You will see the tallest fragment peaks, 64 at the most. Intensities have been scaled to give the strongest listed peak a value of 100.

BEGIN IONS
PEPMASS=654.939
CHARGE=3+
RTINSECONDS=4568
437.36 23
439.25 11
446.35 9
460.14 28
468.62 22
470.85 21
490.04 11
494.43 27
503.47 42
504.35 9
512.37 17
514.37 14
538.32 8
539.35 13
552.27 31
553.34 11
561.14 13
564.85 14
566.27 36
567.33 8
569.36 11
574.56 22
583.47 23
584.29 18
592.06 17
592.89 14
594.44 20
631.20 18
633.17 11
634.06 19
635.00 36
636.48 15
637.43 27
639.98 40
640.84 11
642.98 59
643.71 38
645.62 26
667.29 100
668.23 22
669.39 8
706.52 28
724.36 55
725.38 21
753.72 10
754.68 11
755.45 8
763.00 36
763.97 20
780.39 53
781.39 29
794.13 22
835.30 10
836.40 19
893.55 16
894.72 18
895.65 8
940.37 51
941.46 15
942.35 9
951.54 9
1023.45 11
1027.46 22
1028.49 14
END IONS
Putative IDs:
- WDHPGQNTSC[Carbamidomethyl]LDDFDR (very high)
Modified residues: carbamidomethylation on C10
Theoretical neutral mass: 1961.7962 Da
Intensity explained: 42%
Backbone bonds with an ion: 8 of 15
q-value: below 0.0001
Order taken from the database: W1-H3, P4-N7, F14-R16
Fragment annotation: y3 437.36, y4 552.27, y5 667.29, y6 780.39, y7 940.37, y8 1027.46, y8^2 514.37, y9^2 564.85, y13^2 763.00, b3 439.25, b7 835.30, b9 1023.45, b9^2 512.37, b12^2 706.52, b9-H2O^2 503.47, b11-H2O^2 639.98, y4 13C 553.34, y5 13C 668.23, y6 13C 781.39, y7 13C 941.46, y8 13C 1028.49

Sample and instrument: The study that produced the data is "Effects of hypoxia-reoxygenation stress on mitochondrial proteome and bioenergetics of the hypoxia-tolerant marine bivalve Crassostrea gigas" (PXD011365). Sampled organism(s): Magallana gigas. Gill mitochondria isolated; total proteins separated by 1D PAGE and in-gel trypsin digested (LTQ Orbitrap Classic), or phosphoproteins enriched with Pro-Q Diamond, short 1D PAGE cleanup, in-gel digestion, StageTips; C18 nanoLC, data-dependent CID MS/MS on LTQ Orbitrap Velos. Sample details: material: gill mitochondria; extract: phosphoprotein-enriched mitochondrial proteins. Digest: trypsin. Fragmentation mode: CID. Low-resolution MS/MS; allow 0.5 m/z on fragment masses.